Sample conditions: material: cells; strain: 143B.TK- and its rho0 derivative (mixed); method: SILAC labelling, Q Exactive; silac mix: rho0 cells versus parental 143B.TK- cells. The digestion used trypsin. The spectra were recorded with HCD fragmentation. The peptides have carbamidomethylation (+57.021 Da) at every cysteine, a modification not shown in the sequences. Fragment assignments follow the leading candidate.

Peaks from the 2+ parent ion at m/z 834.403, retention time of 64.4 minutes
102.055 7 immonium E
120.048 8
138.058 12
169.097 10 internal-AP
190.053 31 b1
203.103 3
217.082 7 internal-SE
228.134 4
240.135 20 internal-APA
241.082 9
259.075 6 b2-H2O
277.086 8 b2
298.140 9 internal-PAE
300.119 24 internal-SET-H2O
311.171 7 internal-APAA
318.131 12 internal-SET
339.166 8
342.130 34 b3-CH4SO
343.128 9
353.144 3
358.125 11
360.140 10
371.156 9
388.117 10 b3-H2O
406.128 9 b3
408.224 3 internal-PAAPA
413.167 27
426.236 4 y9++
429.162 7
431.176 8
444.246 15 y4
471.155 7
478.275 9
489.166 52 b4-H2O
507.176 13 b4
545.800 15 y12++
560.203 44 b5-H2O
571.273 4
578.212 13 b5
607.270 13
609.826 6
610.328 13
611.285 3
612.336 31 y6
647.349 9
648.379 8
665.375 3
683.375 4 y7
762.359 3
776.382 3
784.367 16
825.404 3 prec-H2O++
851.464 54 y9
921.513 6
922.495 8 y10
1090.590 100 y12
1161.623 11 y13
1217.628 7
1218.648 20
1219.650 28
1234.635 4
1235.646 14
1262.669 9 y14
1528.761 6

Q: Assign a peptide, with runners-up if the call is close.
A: [+42.0106]-M[+15.9949]SETAPAAPAAAPPAEK (confidence 99%)

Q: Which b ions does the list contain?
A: b1, b2, b3, b4 and b5.

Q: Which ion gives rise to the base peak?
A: At m/z 1090.590: y12, corresponding to the last 12 residues (PAAPAAAPPAEK), charge 1+.

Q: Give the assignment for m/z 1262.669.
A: What appears at m/z 1262.669 is y14, namely the last 14 residues (TAPAAPAAAPPAEK), charge 1+.

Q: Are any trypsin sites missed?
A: No missed cleavages.